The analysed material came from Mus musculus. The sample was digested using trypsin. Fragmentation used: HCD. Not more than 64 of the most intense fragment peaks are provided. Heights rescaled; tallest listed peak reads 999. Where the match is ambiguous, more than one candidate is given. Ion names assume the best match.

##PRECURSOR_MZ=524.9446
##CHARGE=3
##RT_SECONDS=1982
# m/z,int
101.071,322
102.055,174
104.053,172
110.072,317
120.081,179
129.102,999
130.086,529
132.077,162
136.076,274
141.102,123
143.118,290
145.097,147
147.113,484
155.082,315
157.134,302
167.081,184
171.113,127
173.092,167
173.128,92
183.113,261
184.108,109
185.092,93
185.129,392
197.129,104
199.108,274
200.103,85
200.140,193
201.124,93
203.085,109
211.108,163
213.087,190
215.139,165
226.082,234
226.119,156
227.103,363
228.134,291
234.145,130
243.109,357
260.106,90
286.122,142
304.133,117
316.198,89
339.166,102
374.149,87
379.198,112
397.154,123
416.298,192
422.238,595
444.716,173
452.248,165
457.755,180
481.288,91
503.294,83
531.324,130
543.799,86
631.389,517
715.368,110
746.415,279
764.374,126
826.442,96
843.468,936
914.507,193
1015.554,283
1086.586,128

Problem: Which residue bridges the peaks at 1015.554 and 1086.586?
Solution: The match is alanine (A): gap 71.032, residue mass 71.037.

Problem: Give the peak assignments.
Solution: 129.102 y1-H2O; 843.468 y7; 422.238 y7++; 130.086 y1-NH3; 631.389 y5; 147.113 y1; 101.071 Imm-Q; 228.134 b2; 1015.554 y9; 746.415 y6; 914.507 y8; 200.140 a2; 416.298 y3; 457.755 y8++; 104.053 Imm-M; 211.108 b2-NH3; 286.122 internal MAT-H2O; 1086.586 y10; 304.133 internal MAT; 339.166 b3-NH3; 826.442 y7-NH3; 316.198 y5++; 374.149 internal NQM; 543.799 y10++

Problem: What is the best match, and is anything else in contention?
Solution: INQMATAPDSQRLK, 99%

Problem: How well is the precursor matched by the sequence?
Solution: The calculated m/z is 524.9436, so the error is +1.9 ppm.

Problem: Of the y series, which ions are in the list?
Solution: y1, y3, y5, y6, y7, y8, y9 and y10.

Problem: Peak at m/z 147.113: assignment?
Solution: It is y1 at m/z 147.113: the last residue (K), charge 1+.